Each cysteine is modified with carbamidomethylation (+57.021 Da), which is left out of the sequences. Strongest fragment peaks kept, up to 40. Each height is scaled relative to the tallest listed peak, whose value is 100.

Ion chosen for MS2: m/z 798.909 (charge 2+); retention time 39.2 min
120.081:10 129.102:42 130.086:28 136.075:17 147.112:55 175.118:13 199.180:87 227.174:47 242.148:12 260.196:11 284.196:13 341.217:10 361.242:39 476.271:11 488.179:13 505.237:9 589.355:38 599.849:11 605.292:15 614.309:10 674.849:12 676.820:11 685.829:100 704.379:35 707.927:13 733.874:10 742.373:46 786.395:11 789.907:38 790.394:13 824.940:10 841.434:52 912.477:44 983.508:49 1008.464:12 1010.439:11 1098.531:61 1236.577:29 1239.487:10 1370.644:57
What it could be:
* LLGSQDAAHDLDTLK - confident, 99%
Modified residues: none
Theoretical neutral mass: 1595.8155 Da
From protein: Dual specificity protein phosphatase 19 (DUSP19, Q8WTR2)
Position in protein: 74-88
Organism: Homo sapiens
Observed mass: 1595.803 Da
Stretches of unproven order: S4-Q5
Annotated peaks:
y_1-18	129.102
y_1-17	130.086
y_1	147.112
a_2	199.180
b_2	227.174
y_2	260.196
b_3	284.196
y_3	361.242
y_4	476.271
y_5	589.355
y_11-17(2+)	605.292
b_6	614.309
y_13-18(2+)	676.820
y_13(2+)	685.829
y_6	704.379
y_14(2+)	742.373
parent-18(2+)	789.907
parent-17(2+)	790.394
y_7	841.434
y_8	912.477
y_9	983.508
b_10	1008.464
y_10	1098.531
b_12	1236.577
y_13	1370.644

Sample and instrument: Organism: Homo sapiens. For these spectra the fragmentation method was HCD.